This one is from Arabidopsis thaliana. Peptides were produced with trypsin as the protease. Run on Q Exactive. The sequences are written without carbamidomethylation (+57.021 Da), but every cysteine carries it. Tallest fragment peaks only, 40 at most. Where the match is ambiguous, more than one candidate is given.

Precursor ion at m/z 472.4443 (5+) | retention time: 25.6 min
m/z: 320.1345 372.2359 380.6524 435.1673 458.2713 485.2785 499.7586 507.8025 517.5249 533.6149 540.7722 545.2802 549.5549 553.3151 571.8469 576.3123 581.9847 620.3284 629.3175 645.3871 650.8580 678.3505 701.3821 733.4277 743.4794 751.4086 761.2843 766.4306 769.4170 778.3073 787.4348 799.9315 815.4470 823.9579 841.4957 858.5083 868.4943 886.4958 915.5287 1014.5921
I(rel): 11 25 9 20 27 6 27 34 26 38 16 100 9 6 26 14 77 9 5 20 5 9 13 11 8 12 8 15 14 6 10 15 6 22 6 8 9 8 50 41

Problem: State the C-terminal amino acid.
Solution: That is lysine (K).

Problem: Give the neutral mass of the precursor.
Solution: The value is 2357.185 Da, the product of (m/z − 1.00728) and 5.

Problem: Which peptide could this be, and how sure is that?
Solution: {"YQAHDPDNQFKVGDVVRLEK": 0.99}

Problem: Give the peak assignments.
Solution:
ion	m/z
y6	743.4794
y6^2	372.2359
y7	858.5083
y8	915.5287
y8^2	458.2713
y9	1014.5921
y9^2	507.8025
y10^2	571.8469
y11^2	645.3871
y13^2	766.4306
y14^2	823.9579
y15^3	581.9847
y16^3	620.3284
y14-NH3^2	815.4470

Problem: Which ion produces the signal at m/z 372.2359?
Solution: m/z 372.2359 is assigned as y6^2, that is, the last 6 residues (VVRLEK), charge 2+.

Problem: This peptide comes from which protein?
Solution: Small ribosomal subunit protein uS17c (RPS17, P16180), residues 89 to 108 (not unique: other genes encoding it, 1).